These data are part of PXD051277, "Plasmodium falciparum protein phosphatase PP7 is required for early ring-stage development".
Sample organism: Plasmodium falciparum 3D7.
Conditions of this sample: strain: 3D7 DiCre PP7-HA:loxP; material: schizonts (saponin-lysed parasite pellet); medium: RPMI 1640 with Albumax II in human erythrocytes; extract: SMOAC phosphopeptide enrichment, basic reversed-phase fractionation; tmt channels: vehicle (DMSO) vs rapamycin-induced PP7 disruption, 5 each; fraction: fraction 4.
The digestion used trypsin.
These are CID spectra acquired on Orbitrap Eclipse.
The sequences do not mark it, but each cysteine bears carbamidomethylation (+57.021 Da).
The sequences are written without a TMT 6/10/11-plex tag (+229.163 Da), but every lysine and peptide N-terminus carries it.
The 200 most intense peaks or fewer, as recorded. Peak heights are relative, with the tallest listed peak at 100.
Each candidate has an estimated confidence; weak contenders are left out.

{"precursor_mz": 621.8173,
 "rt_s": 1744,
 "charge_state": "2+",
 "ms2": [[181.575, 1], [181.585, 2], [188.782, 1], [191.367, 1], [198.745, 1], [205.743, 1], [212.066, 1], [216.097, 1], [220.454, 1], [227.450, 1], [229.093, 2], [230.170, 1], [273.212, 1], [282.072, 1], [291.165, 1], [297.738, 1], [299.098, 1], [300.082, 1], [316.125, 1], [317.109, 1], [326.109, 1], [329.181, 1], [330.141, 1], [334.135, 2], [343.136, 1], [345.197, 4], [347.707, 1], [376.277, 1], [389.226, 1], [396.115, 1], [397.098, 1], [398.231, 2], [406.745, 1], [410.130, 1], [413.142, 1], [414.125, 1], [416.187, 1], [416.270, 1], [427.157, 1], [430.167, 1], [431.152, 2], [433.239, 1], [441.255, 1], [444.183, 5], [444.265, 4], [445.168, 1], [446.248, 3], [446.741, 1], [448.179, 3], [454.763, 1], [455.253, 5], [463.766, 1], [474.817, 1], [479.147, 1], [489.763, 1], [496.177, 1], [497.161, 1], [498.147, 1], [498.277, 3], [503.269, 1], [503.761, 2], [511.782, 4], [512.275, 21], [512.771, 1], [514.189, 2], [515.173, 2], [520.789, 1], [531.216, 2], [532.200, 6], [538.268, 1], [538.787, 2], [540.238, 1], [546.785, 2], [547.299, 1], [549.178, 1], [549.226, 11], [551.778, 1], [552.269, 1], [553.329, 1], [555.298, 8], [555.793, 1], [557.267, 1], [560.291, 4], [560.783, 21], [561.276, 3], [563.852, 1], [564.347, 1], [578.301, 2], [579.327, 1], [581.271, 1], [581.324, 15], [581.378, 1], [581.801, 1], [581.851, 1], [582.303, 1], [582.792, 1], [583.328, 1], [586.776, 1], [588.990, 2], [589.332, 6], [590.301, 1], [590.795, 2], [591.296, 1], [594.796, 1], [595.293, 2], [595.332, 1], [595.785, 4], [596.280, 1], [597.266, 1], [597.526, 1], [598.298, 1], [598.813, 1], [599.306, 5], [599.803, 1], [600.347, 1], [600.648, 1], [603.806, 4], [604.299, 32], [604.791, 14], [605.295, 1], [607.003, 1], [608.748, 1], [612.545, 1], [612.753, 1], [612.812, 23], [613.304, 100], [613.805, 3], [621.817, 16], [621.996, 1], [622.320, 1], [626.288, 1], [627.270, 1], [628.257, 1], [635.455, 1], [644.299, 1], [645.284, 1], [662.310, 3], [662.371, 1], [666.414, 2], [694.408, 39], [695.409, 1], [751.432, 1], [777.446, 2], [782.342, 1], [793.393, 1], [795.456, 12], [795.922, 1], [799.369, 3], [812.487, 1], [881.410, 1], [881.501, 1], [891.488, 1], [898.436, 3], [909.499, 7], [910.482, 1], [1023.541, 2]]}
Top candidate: DVHITNNNS
Match probability: 0.99
Other possibilities: -
Share of listed intensity explained: 71%
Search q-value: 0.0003
Source protein: DNA-directed RNA polymerase II subunit RPB4, putative (PF3D7_1404000, Q8IM54)
Measured neutral mass: 1241.620 Da
Fragment annotation: 334.135 (y3+); 448.179 (y4+); 549.226 (y5+); 662.310 (y6+); 799.369 (y7+); 898.436 (y8+); 345.197 (b1+); 444.265 (b2+); 581.324 (b3+); 694.408 (b4+); 347.707 (b4++); 795.456 (b5+); 398.231 (b5++); 909.499 (b6+); 455.253 (b6++); 1023.541 (b7+); 512.275 (b7++); 316.125 (y3-H2O+); 317.109 (y3-NH3+); 430.167 (y4-H2O+); 431.152 (y4-NH3+); 531.216 (y5-H2O+); 532.200 (y5-NH3+); 644.299 (y6-H2O+); 645.284 (y6-NH3+); 782.342 (y7-NH3+); 881.410 (y8-NH3+); 777.446 (b5-H2O+); 389.226 (b5-H2O++); 891.488 (b6-H2O+); 446.248 (b6-H2O++); 446.741 (b6-NH3++); 503.269 (b7-H2O++); 503.761 (b7-NH3++); 560.291 (b8-H2O++); 560.783 (b8-NH3++); 416.270 (a2+); 553.329 (a3+); 666.414 (a4+); 881.501 (a6+); 612.812 (prec-H2O++); 613.304 (prec-NH3++); 621.817 (prec++); 216.097 (internal TN); 229.093 (internal NN); 329.181 (internal ITN); 330.141 (internal TNN); 343.136 (internal NNN); 444.183 (internal TNNN); 230.170 (tag ion); 613.805 (prec-NH3++ isotope); 622.320 (prec++ isotope); 695.409 (b4+ isotope)